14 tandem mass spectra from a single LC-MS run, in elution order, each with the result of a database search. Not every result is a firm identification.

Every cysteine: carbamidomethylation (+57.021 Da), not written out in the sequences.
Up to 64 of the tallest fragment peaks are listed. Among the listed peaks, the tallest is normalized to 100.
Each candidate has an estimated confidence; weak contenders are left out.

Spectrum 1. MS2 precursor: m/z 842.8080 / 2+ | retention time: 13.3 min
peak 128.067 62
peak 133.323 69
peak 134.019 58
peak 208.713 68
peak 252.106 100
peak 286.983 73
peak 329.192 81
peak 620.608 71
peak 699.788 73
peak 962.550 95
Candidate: no peptide assigned
Observed mass: 1683.601 Da

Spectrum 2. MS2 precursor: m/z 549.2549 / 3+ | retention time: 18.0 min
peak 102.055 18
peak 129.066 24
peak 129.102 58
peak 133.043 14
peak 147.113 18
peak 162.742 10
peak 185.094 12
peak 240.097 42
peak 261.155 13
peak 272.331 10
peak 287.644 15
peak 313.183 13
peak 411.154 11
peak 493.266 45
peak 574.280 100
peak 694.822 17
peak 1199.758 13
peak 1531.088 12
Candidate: EQCQDPSKVPSENK, probability 90%
Elemental formula: C66H108N20O27S
Explained intensity: 79%
Observed mass: 1644.743 Da
Identified fragments:
peak 102.055 18 "a1"
peak 129.066 24 "?"
peak 129.102 58 "y1-H2O"
peak 133.043 14 "imm. C(cam)"
peak 147.113 18 "y1"
peak 162.742 10 "?"
peak 185.094 12 "?"
peak 240.097 42 "b2-H2O"
peak 261.155 13 "y2"
peak 272.331 10 "?"
peak 287.644 15 "y5(2+)"
peak 313.183 13 "int(PSK)"
peak 411.154 11 "?"
peak 493.266 45 "y9(2+)"
peak 574.280 100 "y5"
peak 694.822 17 "y12(2+)"
peak 1199.758 13 "?"
peak 1531.088 12 "?"

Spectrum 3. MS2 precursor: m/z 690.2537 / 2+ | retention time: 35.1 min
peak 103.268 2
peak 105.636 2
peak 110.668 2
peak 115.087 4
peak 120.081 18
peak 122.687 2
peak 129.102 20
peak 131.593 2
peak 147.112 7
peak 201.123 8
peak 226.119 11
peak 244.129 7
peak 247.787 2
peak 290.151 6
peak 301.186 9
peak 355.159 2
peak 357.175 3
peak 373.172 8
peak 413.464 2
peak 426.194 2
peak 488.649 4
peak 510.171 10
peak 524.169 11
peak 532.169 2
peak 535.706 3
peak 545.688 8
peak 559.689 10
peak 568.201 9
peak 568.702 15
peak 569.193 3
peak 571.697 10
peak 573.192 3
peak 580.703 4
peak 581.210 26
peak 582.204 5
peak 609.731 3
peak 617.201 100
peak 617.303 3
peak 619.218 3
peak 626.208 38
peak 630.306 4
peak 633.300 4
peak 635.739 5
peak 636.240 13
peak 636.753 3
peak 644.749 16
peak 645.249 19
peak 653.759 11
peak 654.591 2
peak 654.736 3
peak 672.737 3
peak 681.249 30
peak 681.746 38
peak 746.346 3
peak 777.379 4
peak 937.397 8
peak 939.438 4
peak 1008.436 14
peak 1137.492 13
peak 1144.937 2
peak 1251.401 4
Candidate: not identified
Observed mass: 1378.493 Da

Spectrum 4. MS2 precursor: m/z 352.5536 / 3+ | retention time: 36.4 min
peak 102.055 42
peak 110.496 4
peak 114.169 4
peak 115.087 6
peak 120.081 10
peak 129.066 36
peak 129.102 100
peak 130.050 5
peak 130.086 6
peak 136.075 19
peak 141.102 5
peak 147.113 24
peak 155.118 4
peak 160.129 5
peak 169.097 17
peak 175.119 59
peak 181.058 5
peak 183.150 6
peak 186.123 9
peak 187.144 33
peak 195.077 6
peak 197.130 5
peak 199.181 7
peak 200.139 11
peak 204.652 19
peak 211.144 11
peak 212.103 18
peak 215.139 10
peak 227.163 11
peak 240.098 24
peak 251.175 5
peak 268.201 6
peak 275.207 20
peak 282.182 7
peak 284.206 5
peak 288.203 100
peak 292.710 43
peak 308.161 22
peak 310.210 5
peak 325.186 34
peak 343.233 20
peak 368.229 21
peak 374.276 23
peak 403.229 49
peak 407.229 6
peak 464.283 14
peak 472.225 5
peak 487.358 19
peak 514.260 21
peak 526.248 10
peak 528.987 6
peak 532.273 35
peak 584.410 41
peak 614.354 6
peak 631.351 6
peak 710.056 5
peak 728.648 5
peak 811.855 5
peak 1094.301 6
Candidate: EQLTPLVKK, probability 98%
Elemental formula: C48H86N12O14
Explained intensity: 34%
Observed mass: 1054.639 Da
Identified fragments:
peak 102.055 42 "a1"
peak 110.496 4 "?"
peak 114.169 4 "?"
peak 115.087 6 "?"
peak 120.081 10 "?"
peak 129.066 36 "?"
peak 129.102 100 "y1-H2O"
peak 130.050 5 "?"
peak 130.086 6 "y1-NH3"
peak 136.075 19 "?"
peak 141.102 5 "?"
peak 147.113 24 "y1"
peak 155.118 4 "?"
peak 160.129 5 "?"
peak 169.097 17 "?"
peak 175.119 59 "?"
peak 181.058 5 "?"
peak 183.150 6 "?"
peak 186.123 9 "?"
peak 187.144 33 "?"
peak 195.077 6 "?"
peak 197.130 5 "?"
peak 199.181 7 "?"
peak 200.139 11 "?"
peak 204.652 19 "?"
peak 211.144 11 "?"
peak 212.103 18 "?"
peak 215.139 10 "?"
peak 227.163 11 "?"
peak 240.098 24 "b2-H2O"
peak 251.175 5 "?"
peak 268.201 6 "?"
peak 275.207 20 "y2"
peak 282.182 7 "?"
peak 284.206 5 "?"
peak 288.203 100 "?"
peak 292.710 43 "y5(2+)"
peak 308.161 22 "?"
peak 310.210 5 "int(PLV)"
peak 325.186 34 "?"
peak 343.233 20 "y6(2+)"
peak 368.229 21 "?"
peak 374.276 23 "y3"
peak 403.229 49 "?"
peak 407.229 6 "?"
peak 464.283 14 "?"
peak 472.225 5 "?"
peak 487.358 19 "y4"
peak 514.260 21 "?"
peak 526.248 10 "?"
peak 528.987 6 "?"
peak 532.273 35 "?"
peak 584.410 41 "y5"
peak 614.354 6 "?"
peak 631.351 6 "?"
peak 710.056 5 "?"
peak 728.648 5 "?"
peak 811.855 5 "?"
peak 1094.301 6 "?"

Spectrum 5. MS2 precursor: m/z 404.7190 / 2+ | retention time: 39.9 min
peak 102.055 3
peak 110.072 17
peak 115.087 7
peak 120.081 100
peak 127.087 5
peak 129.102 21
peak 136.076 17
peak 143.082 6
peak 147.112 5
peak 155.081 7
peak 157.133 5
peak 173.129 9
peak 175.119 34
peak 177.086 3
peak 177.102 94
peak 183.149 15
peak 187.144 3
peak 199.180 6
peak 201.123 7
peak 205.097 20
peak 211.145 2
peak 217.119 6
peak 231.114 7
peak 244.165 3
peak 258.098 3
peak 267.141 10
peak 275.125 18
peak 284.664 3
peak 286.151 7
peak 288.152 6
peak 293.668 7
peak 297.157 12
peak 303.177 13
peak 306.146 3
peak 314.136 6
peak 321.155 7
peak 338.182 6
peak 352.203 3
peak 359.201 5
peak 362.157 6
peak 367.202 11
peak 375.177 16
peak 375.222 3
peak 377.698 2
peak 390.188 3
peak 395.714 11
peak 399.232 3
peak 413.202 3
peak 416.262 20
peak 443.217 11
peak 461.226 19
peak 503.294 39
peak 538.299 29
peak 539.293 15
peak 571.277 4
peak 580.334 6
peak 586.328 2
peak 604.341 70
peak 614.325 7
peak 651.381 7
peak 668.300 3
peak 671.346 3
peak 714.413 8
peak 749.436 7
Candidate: GFTSLQR, probability 80%
Observed mass: 807.423 Da
Identified fragments:
peak 102.055 3 "?"
peak 110.072 17 "?"
peak 115.087 7 "?"
peak 120.081 100 "imm. F"
peak 127.087 5 "?"
peak 129.102 21 "?"
peak 136.076 17 "?"
peak 143.082 6 "?"
peak 147.112 5 "?"
peak 155.081 7 "?"
peak 157.133 5 "?"
peak 173.129 9 "int(SL-CO)"
peak 175.119 34 "y1"
peak 177.086 3 "?"
peak 177.102 94 "a2"
peak 183.149 15 "?"
peak 187.144 3 "?"
peak 199.180 6 "?"
peak 201.123 7 "int(SL)"
peak 205.097 20 "b2"
peak 211.145 2 "?"
peak 217.119 6 "?"
peak 231.114 7 "?"
peak 244.165 3 "?"
peak 258.098 3 "?"
peak 267.141 10 "?"
peak 275.125 18 "?"
peak 284.664 3 "?"
peak 286.151 7 "y2-NH3"
peak 288.152 6 "?"
peak 293.668 7 "y5-H2O(2+)"
peak 297.157 12 "?"
peak 303.177 13 "y2"
peak 306.146 3 "b3"
peak 314.136 6 "?"
peak 321.155 7 "?"
peak 338.182 6 "?"
peak 352.203 3 "?"
peak 359.201 5 "?"
peak 362.157 6 "?"
peak 367.202 11 "y6-H2O(2+)"
peak 375.177 16 "?"
peak 375.222 3 "?"
peak 377.698 2 "?"
peak 390.188 3 "?"
peak 395.714 11 "prec-H2O(2+)"
peak 399.232 3 "y3-NH3"
peak 413.202 3 "?"
peak 416.262 20 "y3"
peak 443.217 11 "?"
peak 461.226 19 "?"
peak 503.294 39 "y4"
peak 538.299 29 "?"
peak 539.293 15 "?"
peak 571.277 4 "?"
peak 580.334 6 "?"
peak 586.328 2 "y5-H2O"
peak 604.341 70 "y5"
peak 614.325 7 "?"
peak 651.381 7 "?"
peak 668.300 3 "?"
peak 671.346 3 "?"
peak 714.413 8 "?"
peak 749.436 7 "?"

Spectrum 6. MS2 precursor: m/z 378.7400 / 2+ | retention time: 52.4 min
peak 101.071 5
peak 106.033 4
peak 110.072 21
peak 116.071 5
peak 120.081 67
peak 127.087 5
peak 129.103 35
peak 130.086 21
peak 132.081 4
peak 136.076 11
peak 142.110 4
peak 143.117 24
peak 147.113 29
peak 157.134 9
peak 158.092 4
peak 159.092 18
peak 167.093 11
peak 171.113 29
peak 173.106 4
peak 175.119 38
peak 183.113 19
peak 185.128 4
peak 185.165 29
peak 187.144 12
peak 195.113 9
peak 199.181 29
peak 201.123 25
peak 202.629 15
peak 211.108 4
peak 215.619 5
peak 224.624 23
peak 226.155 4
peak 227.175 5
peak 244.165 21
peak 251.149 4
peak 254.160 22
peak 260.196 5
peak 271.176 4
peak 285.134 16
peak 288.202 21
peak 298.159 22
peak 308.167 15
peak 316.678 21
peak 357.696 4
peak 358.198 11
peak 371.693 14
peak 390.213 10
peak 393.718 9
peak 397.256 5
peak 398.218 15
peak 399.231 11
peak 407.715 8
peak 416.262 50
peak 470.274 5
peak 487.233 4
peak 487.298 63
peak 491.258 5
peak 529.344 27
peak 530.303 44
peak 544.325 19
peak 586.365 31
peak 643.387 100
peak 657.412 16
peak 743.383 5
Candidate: LGVAQLR, probability 98%
Elemental formula: C33H61N11O9
Explained intensity: 34%
Observed mass: 755.465 Da
Identified fragments:
peak 101.071 5 "imm. Q"
peak 106.033 4 "?"
peak 110.072 21 "?"
peak 116.071 5 "?"
peak 120.081 67 "?"
peak 127.087 5 "?"
peak 129.103 35 "?"
peak 130.086 21 "?"
peak 132.081 4 "?"
peak 136.076 11 "?"
peak 142.110 4 "?"
peak 143.117 24 "a2"
peak 147.113 29 "?"
peak 157.134 9 "?"
peak 158.092 4 "y1-NH3"
peak 159.092 18 "?"
peak 167.093 11 "?"
peak 171.113 29 "b2"
peak 173.106 4 "?"
peak 175.119 38 "y1"
peak 183.113 19 "?"
peak 185.128 4 "?"
peak 185.165 29 "?"
peak 187.144 12 "?"
peak 195.113 9 "?"
peak 199.181 29 "?"
peak 201.123 25 "?"
peak 202.629 15 "?"
peak 211.108 4 "?"
peak 215.619 5 "?"
peak 224.624 23 "?"
peak 226.155 4 "?"
peak 227.175 5 "?"
peak 244.165 21 "?"
peak 251.149 4 "?"
peak 254.160 22 "?"
peak 260.196 5 "?"
peak 271.176 4 "y2-NH3"
peak 285.134 16 "?"
peak 288.202 21 "y2"
peak 298.159 22 "?"
peak 308.167 15 "?"
peak 316.678 21 "?"
peak 357.696 4 "?"
peak 358.198 11 "?"
peak 371.693 14 "?"
peak 390.213 10 "?"
peak 393.718 9 "?"
peak 397.256 5 "?"
peak 398.218 15 "?"
peak 399.231 11 "y3-NH3"
peak 407.715 8 "?"
peak 416.262 50 "y3"
peak 470.274 5 "y4-NH3"
peak 487.233 4 "?"
peak 487.298 63 "y4"
peak 491.258 5 "?"
peak 529.344 27 "?"
peak 530.303 44 "?"
peak 544.325 19 "?"
peak 586.365 31 "y5"
peak 643.387 100 "y6"
peak 657.412 16 "?"
peak 743.383 5 "?"

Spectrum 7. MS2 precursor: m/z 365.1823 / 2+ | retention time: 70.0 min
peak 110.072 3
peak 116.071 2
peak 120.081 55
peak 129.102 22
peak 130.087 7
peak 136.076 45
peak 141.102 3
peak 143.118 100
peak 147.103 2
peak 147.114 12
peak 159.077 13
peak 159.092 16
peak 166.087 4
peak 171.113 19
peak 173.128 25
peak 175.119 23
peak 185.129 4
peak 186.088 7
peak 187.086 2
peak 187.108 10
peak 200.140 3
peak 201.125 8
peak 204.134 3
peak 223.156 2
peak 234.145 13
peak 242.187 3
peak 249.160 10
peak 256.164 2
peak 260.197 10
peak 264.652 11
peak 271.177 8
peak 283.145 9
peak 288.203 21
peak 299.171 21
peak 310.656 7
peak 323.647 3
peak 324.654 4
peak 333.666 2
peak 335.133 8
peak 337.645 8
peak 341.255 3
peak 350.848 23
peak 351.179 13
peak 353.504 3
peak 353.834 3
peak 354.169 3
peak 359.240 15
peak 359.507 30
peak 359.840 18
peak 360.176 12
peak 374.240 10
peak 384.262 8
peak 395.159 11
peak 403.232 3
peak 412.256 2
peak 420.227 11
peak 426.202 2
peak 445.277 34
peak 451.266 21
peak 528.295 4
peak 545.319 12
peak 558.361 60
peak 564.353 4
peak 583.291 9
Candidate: no peptide assigned
Observed mass: 728.350 Da

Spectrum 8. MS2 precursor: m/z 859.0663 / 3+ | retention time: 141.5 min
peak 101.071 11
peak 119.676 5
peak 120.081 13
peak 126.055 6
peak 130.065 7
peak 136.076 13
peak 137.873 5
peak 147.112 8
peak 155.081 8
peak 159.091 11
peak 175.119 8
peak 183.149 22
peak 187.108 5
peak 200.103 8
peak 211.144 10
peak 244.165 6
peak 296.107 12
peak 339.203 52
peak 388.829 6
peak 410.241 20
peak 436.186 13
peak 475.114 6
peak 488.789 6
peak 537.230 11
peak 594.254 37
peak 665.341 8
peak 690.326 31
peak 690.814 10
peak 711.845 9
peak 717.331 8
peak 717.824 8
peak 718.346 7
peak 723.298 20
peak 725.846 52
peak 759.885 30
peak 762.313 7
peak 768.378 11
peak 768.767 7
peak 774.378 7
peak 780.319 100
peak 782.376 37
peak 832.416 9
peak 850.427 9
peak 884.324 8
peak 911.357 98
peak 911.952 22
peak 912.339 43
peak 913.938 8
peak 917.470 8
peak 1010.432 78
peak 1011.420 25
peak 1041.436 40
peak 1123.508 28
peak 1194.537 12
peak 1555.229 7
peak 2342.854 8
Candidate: unknown
Observed mass: 2574.177 Da

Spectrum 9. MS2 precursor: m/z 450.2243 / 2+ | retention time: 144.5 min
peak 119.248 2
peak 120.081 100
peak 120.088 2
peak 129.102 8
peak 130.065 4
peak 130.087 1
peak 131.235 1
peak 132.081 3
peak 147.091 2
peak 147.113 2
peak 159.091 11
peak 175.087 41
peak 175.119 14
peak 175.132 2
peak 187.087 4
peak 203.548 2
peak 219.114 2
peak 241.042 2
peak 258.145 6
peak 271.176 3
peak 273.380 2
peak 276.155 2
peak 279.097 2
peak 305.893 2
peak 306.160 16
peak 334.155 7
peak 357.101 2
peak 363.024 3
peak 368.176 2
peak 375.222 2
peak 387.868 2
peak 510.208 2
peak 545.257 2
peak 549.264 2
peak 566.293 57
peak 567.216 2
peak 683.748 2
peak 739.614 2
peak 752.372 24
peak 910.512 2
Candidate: FWSNFAK, probability 25%
Observed mass: 898.434 Da
Identified fragments:
peak 119.248 2 "?"
peak 120.081 100 "imm. F"
peak 120.088 2 "?"
peak 129.102 8 "y1-H2O"
peak 130.065 4 "?"
peak 130.087 1 "y1-NH3"
peak 131.235 1 "?"
peak 132.081 3 "?"
peak 147.091 2 "?"
peak 147.113 2 "y1"
peak 159.091 11 "imm. W"
peak 175.087 41 "?"
peak 175.119 14 "?"
peak 175.132 2 "?"
peak 187.087 4 "?"
peak 203.548 2 "?"
peak 219.114 2 "int(FA)"
peak 241.042 2 "?"
peak 258.145 6 "?"
peak 271.176 3 "?"
peak 273.380 2 "?"
peak 276.155 2 "?"
peak 279.097 2 "?"
peak 305.893 2 "?"
peak 306.160 16 "a2"
peak 334.155 7 "b2"
peak 357.101 2 "?"
peak 363.024 3 "?"
peak 368.176 2 "y6-NH3(2+)"
peak 375.222 2 "?"
peak 387.868 2 "?"
peak 510.208 2 "?"
peak 545.257 2 "?"
peak 549.264 2 "y5-NH3"
peak 566.293 57 "y5"
peak 567.216 2 "?"
peak 683.748 2 "?"
peak 739.614 2 "?"
peak 752.372 24 "y6"
peak 910.512 2 "?"

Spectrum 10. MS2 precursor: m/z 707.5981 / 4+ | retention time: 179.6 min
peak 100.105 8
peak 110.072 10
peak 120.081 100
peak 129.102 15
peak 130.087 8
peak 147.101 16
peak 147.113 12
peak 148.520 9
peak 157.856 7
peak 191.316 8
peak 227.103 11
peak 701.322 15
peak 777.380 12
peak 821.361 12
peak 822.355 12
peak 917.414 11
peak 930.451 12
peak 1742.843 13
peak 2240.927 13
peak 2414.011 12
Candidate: unidentified
Observed mass: 2826.363 Da

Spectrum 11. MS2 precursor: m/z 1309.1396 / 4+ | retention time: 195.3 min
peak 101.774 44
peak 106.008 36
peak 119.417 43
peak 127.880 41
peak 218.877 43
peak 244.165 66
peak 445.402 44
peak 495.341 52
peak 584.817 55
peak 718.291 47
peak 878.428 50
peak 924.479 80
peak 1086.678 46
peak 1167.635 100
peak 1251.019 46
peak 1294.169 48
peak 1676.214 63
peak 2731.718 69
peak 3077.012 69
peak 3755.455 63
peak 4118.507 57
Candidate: no confident match
Observed mass: 5232.529 Da

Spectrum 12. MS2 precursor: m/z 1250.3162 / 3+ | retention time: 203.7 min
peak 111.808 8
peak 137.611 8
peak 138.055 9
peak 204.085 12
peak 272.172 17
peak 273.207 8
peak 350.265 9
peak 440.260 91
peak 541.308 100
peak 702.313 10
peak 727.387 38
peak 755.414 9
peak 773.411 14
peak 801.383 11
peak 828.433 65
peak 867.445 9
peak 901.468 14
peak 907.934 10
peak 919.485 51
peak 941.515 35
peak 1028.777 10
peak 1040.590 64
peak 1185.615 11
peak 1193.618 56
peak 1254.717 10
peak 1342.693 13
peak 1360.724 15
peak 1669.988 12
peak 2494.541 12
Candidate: unknown
Observed mass: 3747.927 Da

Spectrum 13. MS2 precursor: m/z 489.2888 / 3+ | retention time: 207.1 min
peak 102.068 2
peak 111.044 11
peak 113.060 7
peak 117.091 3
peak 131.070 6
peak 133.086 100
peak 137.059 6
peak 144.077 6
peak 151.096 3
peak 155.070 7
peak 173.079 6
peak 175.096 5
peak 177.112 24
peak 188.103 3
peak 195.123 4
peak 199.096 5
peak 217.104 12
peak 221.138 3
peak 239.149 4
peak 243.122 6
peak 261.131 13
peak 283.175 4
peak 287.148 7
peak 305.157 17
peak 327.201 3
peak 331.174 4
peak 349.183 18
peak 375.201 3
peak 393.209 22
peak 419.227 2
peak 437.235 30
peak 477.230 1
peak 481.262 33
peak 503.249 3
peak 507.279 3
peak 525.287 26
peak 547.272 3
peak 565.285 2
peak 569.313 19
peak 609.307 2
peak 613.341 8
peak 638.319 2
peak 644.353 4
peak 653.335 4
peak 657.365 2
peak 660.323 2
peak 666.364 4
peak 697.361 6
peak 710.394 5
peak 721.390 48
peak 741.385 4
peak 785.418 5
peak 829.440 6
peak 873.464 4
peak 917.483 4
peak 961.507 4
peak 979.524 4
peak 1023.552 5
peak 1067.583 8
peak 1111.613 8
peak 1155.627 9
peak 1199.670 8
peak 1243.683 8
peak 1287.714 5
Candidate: unassigned
Observed mass: 1464.845 Da

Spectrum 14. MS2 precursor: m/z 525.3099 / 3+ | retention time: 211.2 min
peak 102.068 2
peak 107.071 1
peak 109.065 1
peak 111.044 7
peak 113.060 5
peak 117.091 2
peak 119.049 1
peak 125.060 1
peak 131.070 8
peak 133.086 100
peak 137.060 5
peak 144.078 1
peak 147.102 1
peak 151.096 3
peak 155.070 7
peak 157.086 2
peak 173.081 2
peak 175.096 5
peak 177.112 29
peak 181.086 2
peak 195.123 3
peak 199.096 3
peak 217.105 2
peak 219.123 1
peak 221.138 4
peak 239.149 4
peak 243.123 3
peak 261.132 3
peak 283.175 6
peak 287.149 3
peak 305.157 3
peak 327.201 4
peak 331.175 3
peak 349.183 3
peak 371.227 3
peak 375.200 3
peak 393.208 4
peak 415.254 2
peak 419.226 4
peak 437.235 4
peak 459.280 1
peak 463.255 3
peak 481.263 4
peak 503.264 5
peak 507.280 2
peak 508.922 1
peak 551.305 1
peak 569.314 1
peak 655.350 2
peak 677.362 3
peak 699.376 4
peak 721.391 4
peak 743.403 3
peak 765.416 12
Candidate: unidentified
Observed mass: 1572.908 Da

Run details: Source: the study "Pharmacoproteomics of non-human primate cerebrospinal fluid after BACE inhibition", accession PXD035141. Biological source: Macaca mulatta. Pharmacoproteomics of rhesus macaque cerebrospinal fluid after a single oral dose of the BACE inhibitor MBI-4 or vehicle, to find in vivo BACE1 substrates. CSF was sampled before dosing and at 12 and 24 h after dosing, with three animals per dose level. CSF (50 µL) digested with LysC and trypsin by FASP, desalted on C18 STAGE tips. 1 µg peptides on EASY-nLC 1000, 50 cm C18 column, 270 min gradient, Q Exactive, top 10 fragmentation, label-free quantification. Sample conditions: material: cerebrospinal fluid. The enzyme used for digestion was trypsin. Run on Q Exactive, fragmented with HCD.